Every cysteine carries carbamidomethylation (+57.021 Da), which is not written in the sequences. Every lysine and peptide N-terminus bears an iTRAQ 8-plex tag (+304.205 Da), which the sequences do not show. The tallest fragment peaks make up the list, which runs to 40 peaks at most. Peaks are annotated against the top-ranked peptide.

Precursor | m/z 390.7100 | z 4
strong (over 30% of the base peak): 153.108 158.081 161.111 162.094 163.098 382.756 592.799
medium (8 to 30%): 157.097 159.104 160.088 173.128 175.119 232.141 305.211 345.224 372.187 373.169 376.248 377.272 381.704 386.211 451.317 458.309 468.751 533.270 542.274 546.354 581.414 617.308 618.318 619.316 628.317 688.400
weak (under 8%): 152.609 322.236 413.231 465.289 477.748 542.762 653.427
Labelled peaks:
- 175.119: y1 +R
- 232.141: y2 +G
- 345.224: y3 +L
- 458.309: y4 +I
- 688.400: y6 +TE
- 413.231: y7++ +H
- 477.748: y8++ +E
- 542.274: y9++ +E
- 592.799: y10++ +T
- 376.248: b1 +A
- 468.751: y8-H2O++
- 533.270: y9-H2O++
- 542.762: b7-H2O++
- 386.211: parent-H2O++++
- 305.211: cleaved tag
First choice: ATEEHTEILGR (90%)
Modified residues: only the fixed ones
Monoisotopic mass: 1558.8258 Da
Precursor mass error: -9.5 ppm
Species: Phaeodactylum tricornutum
Neutral mass: 1558.811 Da
Residues whose order the peaks leave open: T6-E7

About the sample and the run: Organism of origin: Phaeodactylum tricornutum. Recorded for this sample: material: cells. Enzyme: trypsin. Measurements were performed with LTQ Orbitrap Velos as the instrument.